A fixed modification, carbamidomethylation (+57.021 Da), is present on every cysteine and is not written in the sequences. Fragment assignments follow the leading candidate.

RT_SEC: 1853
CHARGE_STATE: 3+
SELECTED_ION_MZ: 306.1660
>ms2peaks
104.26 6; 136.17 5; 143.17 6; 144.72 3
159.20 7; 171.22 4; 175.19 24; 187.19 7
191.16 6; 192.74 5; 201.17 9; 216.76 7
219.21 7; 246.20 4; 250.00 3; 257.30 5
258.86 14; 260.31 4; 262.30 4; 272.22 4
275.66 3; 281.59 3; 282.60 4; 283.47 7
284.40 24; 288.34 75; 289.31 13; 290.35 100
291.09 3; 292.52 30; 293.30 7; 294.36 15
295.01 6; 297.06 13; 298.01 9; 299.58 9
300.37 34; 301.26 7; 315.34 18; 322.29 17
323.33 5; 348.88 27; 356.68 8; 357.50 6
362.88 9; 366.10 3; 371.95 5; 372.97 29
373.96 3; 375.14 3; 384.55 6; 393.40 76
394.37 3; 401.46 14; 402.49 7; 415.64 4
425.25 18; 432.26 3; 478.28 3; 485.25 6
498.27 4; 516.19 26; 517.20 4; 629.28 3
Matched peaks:
* 175.19 = y1+
* 288.34 = y2+
* 272.22 = b2+
* 629.28 = b5+
* 315.34 = b5++
* 362.88 = b6-H2O++
* 201.17 = b3++ or y3++
* 258.86 = b4++ or y4++
* 401.46 = y3+ or y6++
* 516.19 = b4+ or y4+
* 300.37 = precursor-H2O+++
Candidate: DREDLIR, fairly high, 85%; or DRELDLR, very low, 5%
Different peptides fit this precursor.
Modifications: none
Elemental formula: C37H65N13O14
Calculated monoisotopic mass: 915.4774 Da
Explained intensity: 29%
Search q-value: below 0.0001
Neutral mass: 915.476 Da
Order not shown by the fragments: D1-R2, E3-L5

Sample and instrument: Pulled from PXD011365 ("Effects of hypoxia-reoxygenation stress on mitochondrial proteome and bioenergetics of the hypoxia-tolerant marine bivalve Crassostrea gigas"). Taxon: Magallana gigas. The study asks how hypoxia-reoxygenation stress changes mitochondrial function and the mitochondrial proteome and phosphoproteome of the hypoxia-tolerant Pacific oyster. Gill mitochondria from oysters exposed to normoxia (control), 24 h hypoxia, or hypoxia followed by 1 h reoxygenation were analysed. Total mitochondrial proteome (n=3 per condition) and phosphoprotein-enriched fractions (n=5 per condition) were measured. Recorded for this sample: material: gill mitochondria; extract: phosphoprotein-enriched mitochondrial proteins. Digestion enzyme: trypsin. The experiment used CID for fragmentation. Fragment masses are of low resolution, good to about 0.5 m/z.